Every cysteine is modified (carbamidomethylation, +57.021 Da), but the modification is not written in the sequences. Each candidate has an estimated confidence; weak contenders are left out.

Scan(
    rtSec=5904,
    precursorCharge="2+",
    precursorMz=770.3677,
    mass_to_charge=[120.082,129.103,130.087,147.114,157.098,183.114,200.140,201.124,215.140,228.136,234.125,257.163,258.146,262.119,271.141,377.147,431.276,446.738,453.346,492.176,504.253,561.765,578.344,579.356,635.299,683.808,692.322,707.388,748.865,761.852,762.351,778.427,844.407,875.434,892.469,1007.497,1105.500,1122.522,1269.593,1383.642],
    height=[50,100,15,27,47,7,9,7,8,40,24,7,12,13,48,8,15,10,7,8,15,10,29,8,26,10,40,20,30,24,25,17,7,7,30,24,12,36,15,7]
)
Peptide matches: {"(+43.01)-INFDDNAEFRQK": "99%"}
Modifications: carbamylation on the N-terminus
Formula: C66H98N20O23
Calculated mass: 1538.7114 Da
Precursor error: +6.2 ppm
Share of listed intensity explained: 86%
Bond coverage: 10 of 11
Species: Homo sapiens
Observed mass: 1538.721 Da
Stretches of unproven order: R10-Q11
Explained peaks: {"immonium F": 120.082, "a1": 129.103, "y1-NH3": 130.087, "y1": 147.114, "b1": 157.098, "int. NF-CO": 234.125, "y2-H2O": 257.163, "y2-NH3": 258.146, "int. NF": 262.119, "b2": 271.141, "int. NFD": 377.147, "y3": 431.276, "y7^2": 446.738, "int. NFDD": 492.176, "y8^2": 504.253, "y9^2": 561.765, "y4": 578.344, "y10^2": 635.299, "y11-NH3^2": 683.808, "y11^2": 692.322, "y5": 707.388, "p-NH3^2": 761.852, "p-NH3^2+i": 762.351, "y6": 778.427, "y7-NH3": 875.434, "y7": 892.469, "y8": 1007.497, "y9-NH3": 1105.500, "y9": 1122.522, "y10": 1269.593, "y11": 1383.642}

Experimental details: The sample material stems from Homo sapiens. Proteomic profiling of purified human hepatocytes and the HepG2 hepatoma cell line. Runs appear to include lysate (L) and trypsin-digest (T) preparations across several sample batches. Sample conditions: method: Q Exactive, LC-MS/MS. Digestion: trypsin. These are HCD spectra.